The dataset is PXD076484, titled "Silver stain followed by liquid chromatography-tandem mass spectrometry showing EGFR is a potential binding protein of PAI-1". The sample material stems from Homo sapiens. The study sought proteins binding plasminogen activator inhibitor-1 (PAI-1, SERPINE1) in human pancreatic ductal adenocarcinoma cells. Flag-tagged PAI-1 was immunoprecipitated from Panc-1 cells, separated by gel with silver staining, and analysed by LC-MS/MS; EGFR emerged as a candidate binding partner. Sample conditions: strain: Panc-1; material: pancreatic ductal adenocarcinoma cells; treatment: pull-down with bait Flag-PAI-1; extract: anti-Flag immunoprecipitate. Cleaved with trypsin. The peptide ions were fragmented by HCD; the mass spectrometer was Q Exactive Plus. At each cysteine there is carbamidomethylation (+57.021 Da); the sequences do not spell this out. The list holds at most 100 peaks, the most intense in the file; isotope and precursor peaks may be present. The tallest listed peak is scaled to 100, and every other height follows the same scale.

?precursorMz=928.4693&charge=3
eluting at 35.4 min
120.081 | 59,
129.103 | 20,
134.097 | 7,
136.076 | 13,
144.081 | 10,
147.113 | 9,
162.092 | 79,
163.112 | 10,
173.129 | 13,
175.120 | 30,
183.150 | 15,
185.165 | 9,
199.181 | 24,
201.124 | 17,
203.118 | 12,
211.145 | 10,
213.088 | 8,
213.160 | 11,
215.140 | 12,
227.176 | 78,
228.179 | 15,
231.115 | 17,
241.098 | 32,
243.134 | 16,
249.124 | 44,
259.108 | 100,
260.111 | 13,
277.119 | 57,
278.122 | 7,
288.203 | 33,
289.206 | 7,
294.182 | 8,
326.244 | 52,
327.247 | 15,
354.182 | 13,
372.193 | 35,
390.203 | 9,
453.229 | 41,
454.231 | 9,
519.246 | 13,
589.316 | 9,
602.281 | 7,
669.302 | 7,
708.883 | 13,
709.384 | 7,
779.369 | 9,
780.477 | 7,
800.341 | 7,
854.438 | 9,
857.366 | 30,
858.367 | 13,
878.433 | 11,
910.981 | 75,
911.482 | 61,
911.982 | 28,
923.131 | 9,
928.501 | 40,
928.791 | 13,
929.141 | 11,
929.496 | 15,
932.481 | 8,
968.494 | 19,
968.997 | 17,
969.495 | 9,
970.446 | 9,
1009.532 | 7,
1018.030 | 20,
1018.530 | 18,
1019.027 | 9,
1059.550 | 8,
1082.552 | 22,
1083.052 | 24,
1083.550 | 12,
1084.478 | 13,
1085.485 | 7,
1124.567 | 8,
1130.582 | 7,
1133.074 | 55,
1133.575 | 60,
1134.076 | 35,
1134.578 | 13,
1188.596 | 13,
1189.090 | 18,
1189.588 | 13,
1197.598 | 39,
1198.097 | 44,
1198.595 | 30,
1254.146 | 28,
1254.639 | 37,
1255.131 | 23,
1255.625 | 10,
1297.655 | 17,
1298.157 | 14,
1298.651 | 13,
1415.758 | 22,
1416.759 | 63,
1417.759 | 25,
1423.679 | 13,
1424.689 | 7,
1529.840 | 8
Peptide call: [Acetyl]-FSLETEVDLRKPLENLGMTDMFR 85%; alternatively none of these 15%
Calculated mass: 2782.3670 Da; Precursor mass error: +6.9 ppm; Share of listed intensity explained: 67%; Bonds covered: 16 of 22; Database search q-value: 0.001; Protein match: Plasminogen activator inhibitor 1 (SERPINE1, P05121); Position in protein: 301-323; Species: Homo sapiens; Precursor neutral mass: 2782.386 Da
Matched peaks: y1 (175.120) | y3 (453.229) | y5 (669.302) | y6 (800.341) | y7 (857.366) | y8 (970.446) | y12 (1423.679) | y14^2 (854.438) | y15^2 (910.981) | y16^2 (968.494) | y17^2 (1018.030) | y18^2 (1082.552) | y19^2 (1133.074) | y20^2 (1197.598) | y21^2 (1254.146) | y22^2 (1297.655) | b2 (277.119) | b3 (390.203) | b4 (519.246) | y19-NH3^2 (1124.567) | y20-H2O^2 (1188.596) | b2-H2O (259.108) | b3-H2O (372.193) | b5-H2O (602.281) | a1 (162.092) | a2 (249.124) | internal SL-CO (173.129) | internal PL-CO (183.150) | internal SL (201.124) | internal PL (211.145) | internal LE-CO (215.140) | internal LE (243.134) | internal PLEN (454.231) | F immonium (120.081) | b2-H2O+i (260.111) | b2+i (278.122) | y7+i (858.367) | y15^2+i (911.482) | y15^2+2i (911.982) | y16^2+i (968.997) | y16^2+2i (969.495) | y17^2+i (1018.530) | y17^2+2i (1019.027) | y18^2+i (1083.052) | y18^2+2i (1083.550) | y19^2+i (1133.575) | y19^2+2i (1134.076) | y19^2+3i (1134.578) | y20-H2O^2+i (1189.090) | y20-H2O^2+2i (1189.588) | y20^2+i (1198.097) | y20^2+2i (1198.595) | y21^2+i (1254.639) | y21^2+2i (1255.131) | y21^2+3i (1255.625) | y22^2+i (1298.157) | y22^2+2i (1298.651) | y12+i (1424.689)